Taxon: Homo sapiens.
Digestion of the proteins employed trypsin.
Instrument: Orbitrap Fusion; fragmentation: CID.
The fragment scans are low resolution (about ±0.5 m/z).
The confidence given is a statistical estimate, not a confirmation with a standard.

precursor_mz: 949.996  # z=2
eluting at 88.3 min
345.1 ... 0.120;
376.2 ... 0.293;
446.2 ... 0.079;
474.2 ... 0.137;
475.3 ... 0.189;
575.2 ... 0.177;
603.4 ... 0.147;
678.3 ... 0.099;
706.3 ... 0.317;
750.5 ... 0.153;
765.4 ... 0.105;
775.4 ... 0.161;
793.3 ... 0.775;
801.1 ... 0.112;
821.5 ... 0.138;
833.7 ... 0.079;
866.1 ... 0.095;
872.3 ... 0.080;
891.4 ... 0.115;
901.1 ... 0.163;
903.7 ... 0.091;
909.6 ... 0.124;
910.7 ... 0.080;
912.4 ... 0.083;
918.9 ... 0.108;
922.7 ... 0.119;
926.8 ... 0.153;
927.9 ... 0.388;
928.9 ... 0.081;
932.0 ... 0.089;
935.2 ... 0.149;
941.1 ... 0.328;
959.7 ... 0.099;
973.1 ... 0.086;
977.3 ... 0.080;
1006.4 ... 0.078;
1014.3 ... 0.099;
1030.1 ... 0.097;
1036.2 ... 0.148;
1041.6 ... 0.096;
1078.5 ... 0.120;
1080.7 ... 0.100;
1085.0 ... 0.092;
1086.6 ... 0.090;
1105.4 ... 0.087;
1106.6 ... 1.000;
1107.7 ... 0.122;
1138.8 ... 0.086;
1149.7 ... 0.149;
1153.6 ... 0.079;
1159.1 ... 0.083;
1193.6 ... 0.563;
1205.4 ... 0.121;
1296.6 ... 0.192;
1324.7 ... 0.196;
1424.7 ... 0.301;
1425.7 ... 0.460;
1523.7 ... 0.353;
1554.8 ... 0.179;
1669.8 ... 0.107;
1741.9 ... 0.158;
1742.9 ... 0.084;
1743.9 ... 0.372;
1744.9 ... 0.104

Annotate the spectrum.
345.1 is b1, 376.2 is y1, 446.2 is a2, 474.2 is b2, 475.3 is y2, 575.2 is b3, 603.4 is y3, 678.3 is a4, 706.3 is b4, 750.5 is y4, 765.4 is a5, 775.4 is b5-H2O, 793.3 is b5, 821.5 is y5, 872.3 is b6-H2O, 941.1 is prec-H2O++, 977.3 is b7, 1078.5 is b8, 1106.6 is y8, 1107.7 is y8 isotope, 1193.6 is y9, 1296.6 is b10, 1324.7 is y10, 1424.7 is b11, 1425.7 is y11, 1523.7 is b12, 1554.8 is y12

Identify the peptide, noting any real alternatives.
(tmt)-DETMSPSTAFQVK(tmt)
How sure: 0.99

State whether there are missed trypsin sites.
The peptide contains none.

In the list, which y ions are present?
y1, y2, y3, y4, y5, y8, y9, y10, y11 and y12.

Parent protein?
Contactin-1 (CNTN1, Q12860), residues 771 to 783.

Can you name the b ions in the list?
b1, b2, b3, b4, b5, b7, b8, b10, b11 and b12.